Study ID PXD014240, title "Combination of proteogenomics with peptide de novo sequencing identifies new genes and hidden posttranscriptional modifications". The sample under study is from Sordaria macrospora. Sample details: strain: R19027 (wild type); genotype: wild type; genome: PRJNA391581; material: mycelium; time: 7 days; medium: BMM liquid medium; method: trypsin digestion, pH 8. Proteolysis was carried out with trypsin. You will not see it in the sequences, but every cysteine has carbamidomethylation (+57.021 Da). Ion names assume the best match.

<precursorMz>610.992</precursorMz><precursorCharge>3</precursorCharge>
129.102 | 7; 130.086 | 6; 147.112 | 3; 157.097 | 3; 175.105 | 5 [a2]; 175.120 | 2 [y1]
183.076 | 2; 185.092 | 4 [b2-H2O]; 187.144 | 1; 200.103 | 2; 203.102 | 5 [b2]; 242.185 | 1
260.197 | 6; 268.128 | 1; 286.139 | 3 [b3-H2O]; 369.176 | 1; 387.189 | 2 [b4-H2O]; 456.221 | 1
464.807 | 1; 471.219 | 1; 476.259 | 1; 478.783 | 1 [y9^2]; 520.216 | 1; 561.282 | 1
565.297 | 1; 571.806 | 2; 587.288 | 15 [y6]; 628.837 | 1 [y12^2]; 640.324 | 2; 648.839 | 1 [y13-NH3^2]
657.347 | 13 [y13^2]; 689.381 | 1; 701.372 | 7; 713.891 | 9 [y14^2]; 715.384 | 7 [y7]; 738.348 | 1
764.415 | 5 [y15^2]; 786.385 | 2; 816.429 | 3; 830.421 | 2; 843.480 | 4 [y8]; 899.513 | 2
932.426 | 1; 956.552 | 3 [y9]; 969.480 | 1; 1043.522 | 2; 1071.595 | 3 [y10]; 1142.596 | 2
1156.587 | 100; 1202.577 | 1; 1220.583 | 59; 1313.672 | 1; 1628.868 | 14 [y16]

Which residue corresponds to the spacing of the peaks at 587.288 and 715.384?
gap=128.096; residue=lysine (K); residue mass=128.095

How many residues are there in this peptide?
It contains 18 residues.

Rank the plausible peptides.
TTTTLGNADLKKPNGGSR
Probability: 0.99